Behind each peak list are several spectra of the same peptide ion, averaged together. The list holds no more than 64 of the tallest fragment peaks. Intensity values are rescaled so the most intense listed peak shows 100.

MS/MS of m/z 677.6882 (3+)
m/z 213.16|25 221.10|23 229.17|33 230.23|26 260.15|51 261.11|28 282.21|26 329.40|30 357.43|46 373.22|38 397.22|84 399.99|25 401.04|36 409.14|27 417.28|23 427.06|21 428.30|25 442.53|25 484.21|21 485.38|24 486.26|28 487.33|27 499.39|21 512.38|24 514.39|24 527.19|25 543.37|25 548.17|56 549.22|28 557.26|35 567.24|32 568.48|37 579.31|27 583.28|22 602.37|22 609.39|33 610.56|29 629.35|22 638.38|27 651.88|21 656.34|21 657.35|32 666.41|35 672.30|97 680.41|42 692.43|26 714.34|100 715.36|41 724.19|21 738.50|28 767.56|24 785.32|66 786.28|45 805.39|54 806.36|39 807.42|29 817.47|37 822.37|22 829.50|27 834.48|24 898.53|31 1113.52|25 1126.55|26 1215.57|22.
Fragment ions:
221.10 y2 +AM
409.14 y4 +ST
805.39 y8
260.15 b2 +MQ
373.22 b3 +I
486.26 b4 +L
672.30 b6 +AD
785.32 b7 +L
898.53 b8 +L
1113.52 b10 +NT
557.26 b5 or b10++
Ranking:
- MQILADLLNTIPAIDSTAM: firm
Share of listed intensity explained: 23%
Backbone bonds with an ion: 10 of 18
Protein: Nicotinate-nucleotide--dimethylbenzimidazole phosphoribosyltransferase (cobT, P36562)
Organism: Escherichia coli
Stretches of unproven order: M1-Q2, A5-D6, N9-T10, P12-D15, S16-T17, A18-M19

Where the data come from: Species sampled: Escherichia coli. The technique used to fragment the peptides was HCD. Fragment tolerance: 0.5 m/z.